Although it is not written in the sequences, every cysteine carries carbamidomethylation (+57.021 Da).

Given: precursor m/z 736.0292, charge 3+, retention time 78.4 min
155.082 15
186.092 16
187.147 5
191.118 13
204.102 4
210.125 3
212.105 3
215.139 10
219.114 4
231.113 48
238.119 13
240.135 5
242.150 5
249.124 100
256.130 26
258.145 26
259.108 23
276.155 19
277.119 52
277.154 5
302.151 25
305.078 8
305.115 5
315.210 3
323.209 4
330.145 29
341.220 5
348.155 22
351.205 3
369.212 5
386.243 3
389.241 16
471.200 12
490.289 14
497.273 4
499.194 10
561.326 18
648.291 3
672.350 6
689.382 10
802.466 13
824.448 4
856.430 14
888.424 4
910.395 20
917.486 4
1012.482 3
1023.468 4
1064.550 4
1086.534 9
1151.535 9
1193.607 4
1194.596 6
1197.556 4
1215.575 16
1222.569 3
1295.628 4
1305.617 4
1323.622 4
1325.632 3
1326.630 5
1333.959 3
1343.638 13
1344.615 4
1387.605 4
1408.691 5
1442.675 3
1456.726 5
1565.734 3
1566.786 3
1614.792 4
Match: EFAFPGTLQEFDIQATLEK with a sodium ion in place of a proton (+21.982 Da); the site is not settled
Confidence in the match: 0.90
Source protein: SHSP domain-containing protein (SMACR_05679, A0A8S8ZEY1)
Protein's organism: Sordaria macrospora
Measured neutral mass: 2205.066 Da
Ions assigned:
276.155,y2
389.241,y3
490.289,y4
561.326,y5
689.382,y6
802.466,y7
917.486,y8
1064.550,y9
1215.575,y10
1343.638,y11
1456.726,y12
1614.792,y14
856.430,y15++
277.119,b2
348.155,b3
258.145,y2-H2O
672.350,y6-NH3
1197.556,y10-H2O
1325.632,y11-H2O
1326.630,y11-NH3
259.108,b2-H2O
330.145,b3-H2O
1387.605,b12-NH3
249.124,a2
155.082,int(PG)
191.118,int(FA-CO)
215.139,int(TL)
219.114,int(FA)
238.119,int(PGT-H2O)
242.150,int(LQ)
256.130,int(PGT)
302.151,int(FPG)
369.212,int(PGTL)
497.273,int(PGTLQ)
648.291,int(PGTLQE(+21.98))

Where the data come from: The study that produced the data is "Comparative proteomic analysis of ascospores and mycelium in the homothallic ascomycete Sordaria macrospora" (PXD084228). The biological source of the sample is Sordaria macrospora. Sample details: genotype: wild type; medium: SWG medium. The protein sample was treated with trypsin for digestion. Fragmentation: HCD; instrument: Q Exactive HF.